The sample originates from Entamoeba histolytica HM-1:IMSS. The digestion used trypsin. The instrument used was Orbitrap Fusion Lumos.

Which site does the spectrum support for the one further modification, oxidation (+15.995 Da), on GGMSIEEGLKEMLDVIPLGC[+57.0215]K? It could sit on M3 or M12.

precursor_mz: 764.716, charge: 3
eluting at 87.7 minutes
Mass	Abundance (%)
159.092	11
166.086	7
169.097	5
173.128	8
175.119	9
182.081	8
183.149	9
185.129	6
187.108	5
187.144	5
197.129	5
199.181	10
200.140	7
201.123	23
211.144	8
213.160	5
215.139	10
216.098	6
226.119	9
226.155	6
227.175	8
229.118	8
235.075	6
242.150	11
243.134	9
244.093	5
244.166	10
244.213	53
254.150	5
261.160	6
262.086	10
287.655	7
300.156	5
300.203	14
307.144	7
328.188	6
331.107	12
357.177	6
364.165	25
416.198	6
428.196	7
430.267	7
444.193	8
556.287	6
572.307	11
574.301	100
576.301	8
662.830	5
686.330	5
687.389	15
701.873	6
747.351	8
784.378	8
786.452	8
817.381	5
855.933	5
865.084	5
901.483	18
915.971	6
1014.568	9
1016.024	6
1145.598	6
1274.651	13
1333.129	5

With the modification at M3, the peptide reads GGM[+15.9949]SIEEGLKEMLDVIPLGC[+57.0215]K. M3, not M12, is consistent with b3+ at 262.086, y10+ at 1145.598 and y11+ at 1274.651.

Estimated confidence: 99%
Interpreted peaks: 574.301 (y5+) | 364.165 (y3+) | 901.483 (y8+) | 687.389 (y6+) | 1274.651 (y11+) | 331.107 (b4-H2O+) | 262.086 (b3+) | 1014.568 (y9+) | 786.452 (y7+) | 444.193 (b5-H2O+) | 307.144 (y2+) | 428.196 (int(PLGC[+57.0215])) | 287.655 (y5++) | 1145.598 (y10+) | 915.971 (y16++) | 1016.024 (y18++) | 328.188 (int(LDV)) | 701.873 (y12++) | 300.156 (int(EGL))